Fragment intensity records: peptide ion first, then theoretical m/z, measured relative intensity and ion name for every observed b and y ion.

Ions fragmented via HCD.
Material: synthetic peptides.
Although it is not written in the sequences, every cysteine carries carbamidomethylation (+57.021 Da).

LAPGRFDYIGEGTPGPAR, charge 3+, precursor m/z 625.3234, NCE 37
	172.108   1 "y3^2+"
	175.119   14 "y1"
	185.128   13 "b2"
	249.145   25 "y5^2+"
	343.209   8 "y3"
	400.230   22 "y4"
	495.304   1 "b5"
	497.283   100 "y5"
	598.331   6 "y6"
	655.352   33 "y7"
	757.399   21 "b7"
	766.381   3 "b15^2+"
	784.395   7 "y8"
	796.894   3 "y15^2+"
	841.416   44 "y9"
	845.421   60 "y16^2+"
	850.426   4 "b17^2+"
	880.939   6 "y17^2+"
	920.462   17 "b8"
	954.500   4 "y10"
	1033.547   3 "b9"
	1090.568   3 "b10"
	1117.564   8 "y11"
	1219.611   2 "b11"
	1232.591   1 "y12"
	1276.632   2 "b12"
	1379.659   2 "y13"

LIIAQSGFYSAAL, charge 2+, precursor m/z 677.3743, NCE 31
	132.102   82 "y1"
	203.139   100 "y2"
	227.175   86 "b2"
	274.176   5 "y3"
	340.259   30 "b3"
	411.297   14 "b4"
	539.355   18 "b5"
	626.387   7 "b6"
	683.409   13 "b7"
	830.477   45 "b8"
	993.540   13 "b9"
	1080.572   6 "b10"
	1151.609   6 "b11"

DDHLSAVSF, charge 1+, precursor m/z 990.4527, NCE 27
	368.120   73 "b3"
	481.204   60 "b4"
	568.236   50 "b5"
	639.273   74 "b6"
	738.342   100 "b7"
	760.399   10 "y7"
	825.374   32 "b8"

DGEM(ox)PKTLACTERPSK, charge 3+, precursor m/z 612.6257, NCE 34
	147.113   21 "y1"
	173.056   24 "b2"
	234.145   7 "y2"
	244.153   4 "y4^2+"
	302.098   67 "b3"
	331.198   15 "y3"
	359.198   16 "y6^2+"
	439.213   35 "y7^2+"
	444.710   2 "b8^2+"
	449.134   21 "b4"
	474.732   16 "y8^2+"
	480.229   3 "b9^2+"
	487.299   19 "y4"
	531.274   7 "y9^2+"
	581.798   15 "y10^2+"
	616.341   39 "y5"
	645.845   24 "y11^2+"
	674.281   4 "b6"
	675.289   5 "b12^2+"
	694.372   100 "y12^2+"
	717.389   95 "y6"
	753.340   4 "b13^2+"
	767.889   28 "y13^2+"
	775.329   28 "b7"
	832.411   6 "y14^2+"
	845.382   8 "b15^2+"
	860.921   2 "y15^2+"
	877.420   91 "y7"
	888.413   20 "b8"
	948.457   52 "y8"
	959.450   16 "b9"
	1061.541   15 "y9"
	1162.589   26 "y10"
	1290.683   4 "y11"
	1387.736   2 "y12"

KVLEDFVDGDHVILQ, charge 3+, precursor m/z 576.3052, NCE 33
	147.076   77 "y1"
	228.171   4 "b2"
	260.160   20 "y2"
	341.255   3 "b3"
	470.297   3 "b4"
	585.324   11 "b5"
	628.301   100 "b11^2+"
	629.309   8 "y11^2+"
	677.836   58 "b12^2+"
	732.393   17 "b6"
	734.378   27 "b13^2+"
	750.372   5 "y13^2+"
	781.420   2 "y7"
	790.920   4 "b14^2+"
	831.461   2 "b7"
	896.447   4 "y8"
	946.488   3 "b8"
	1118.536   10 "b10"
	1255.595   2 "b11"

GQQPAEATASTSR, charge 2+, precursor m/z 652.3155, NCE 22
	186.087   27 "b2"
	262.151   1 "y2"
	314.146   54 "b3"
	363.199   3 "y3"
	450.231   5 "y4"
	482.236   3 "b5"
	495.746   11 "y10^2+"
	521.268   5 "y5"
	559.775   42 "y11^2+"
	611.278   6 "b6"
	622.315   9 "y6"
	682.315   4 "b7"
	693.353   13 "y7"
	783.363   1 "b8"
	822.395   5 "y8"
	854.400   3 "b9"
	893.432   3 "y9"
	990.485   100 "y10"
	1118.544   9 "y11"

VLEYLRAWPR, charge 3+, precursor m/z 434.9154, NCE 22
	213.160   9 "b2"
	399.740   1 "y6^2+"
	481.272   10 "y7^2+"
	545.793   100 "y8^2+"
	602.335   47 "y9^2+"

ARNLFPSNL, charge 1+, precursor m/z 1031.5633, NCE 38
	228.146   56 "b2"
	246.145   28 "y2"
	342.188   69 "b3"
	430.230   100 "y4"
	455.272   34 "b4"
	577.298   41 "y5"
	602.341   44 "b5"
	804.425   31 "y7"

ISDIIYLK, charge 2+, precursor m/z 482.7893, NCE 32
	147.113   14 "y1"
	201.123   26 "b2"
	260.197   23 "y2"
	316.150   41 "b3"
	423.260   50 "y3"
	429.234   33 "b4"
	536.344   25 "y4"
	542.318   2 "b5"
	649.428   19 "y5"
	705.382   5 "b6"
	764.455   41 "y6"
	851.487   100 "y7"

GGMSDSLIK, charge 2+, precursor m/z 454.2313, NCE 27
	115.050   7 "b2"
	147.113   13 "y1"
	246.091   5 "b3"
	260.197   8 "y2"
	333.123   2 "b4"
	373.281   2 "y3"
	397.210   12 "y7^2+"
	460.313   9 "y4"
	575.340   17 "y5"
	662.372   100 "y6"
	793.412   14 "y7"

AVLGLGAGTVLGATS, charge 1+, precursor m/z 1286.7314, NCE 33
	171.113   22 "b2"
	207.098   7 "y2"
	284.197   28 "b3"
	341.218   100 "b4"
	448.240   16 "y5"
	511.324   43 "b6"
	582.361   43 "b7"
	639.382   26 "b8"
	740.430   36 "b9"
	839.499   12 "b10"
	952.583   6 "b11"